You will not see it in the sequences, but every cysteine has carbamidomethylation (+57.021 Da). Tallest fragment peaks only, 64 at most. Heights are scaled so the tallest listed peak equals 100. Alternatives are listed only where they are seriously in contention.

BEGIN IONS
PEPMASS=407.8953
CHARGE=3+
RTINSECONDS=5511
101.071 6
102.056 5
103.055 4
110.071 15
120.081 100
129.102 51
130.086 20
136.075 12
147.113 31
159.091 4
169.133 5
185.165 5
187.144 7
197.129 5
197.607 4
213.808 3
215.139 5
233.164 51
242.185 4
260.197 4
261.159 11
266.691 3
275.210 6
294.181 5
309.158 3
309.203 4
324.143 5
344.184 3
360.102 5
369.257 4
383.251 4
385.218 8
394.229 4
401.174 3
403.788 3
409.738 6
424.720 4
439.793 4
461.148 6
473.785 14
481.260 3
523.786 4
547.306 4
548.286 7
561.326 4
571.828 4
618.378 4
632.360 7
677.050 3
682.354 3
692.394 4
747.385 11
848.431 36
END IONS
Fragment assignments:
- y1 +K, 147.113
- y2 +K, 275.210
- y5 +DEL, 632.360
- y6 +D, 747.385
- y7 +T, 848.431
- y7 2+, 424.720
- y8 2+ +I, 481.260
- b2 +LF, 261.159
- y1-H2O, 129.102
- y1-NH3, 130.086
- a2, 233.164
- IT-CO internal, 187.144
- IT-H2O internal, 197.129
- IT internal, 215.139
- LK internal, 242.185
- DDE internal, 360.102
- TDDE internal, 461.148
- imm(E), 102.056
- imm(F), 120.081
Hits:
#1 LFITDDELKK 0.99
PTMs: none; Chemical formula: C56H92N12O18; Calculated monoisotopic mass: 1220.6653 Da; Mass error: -1.0 ppm; Matched intensity: 68%; Protein: Transient receptor potential cation channel subfamily M member 3 (TRPM3, Q9HCF6); Position in protein: 1206-1215; Organism: Homo sapiens; Observed mass: 1220.664 Da; Order taken from the database: L1-F2, D6-L8

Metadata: Sample origin: Homo sapiens. The sample: material: brain; extract: sarkosyl-insoluble fraction; clinical group: Parkinson's disease; method: label-free LC-MS/MS, Q Exactive Plus. Digest: trypsin. The data were collected using HCD fragmentation.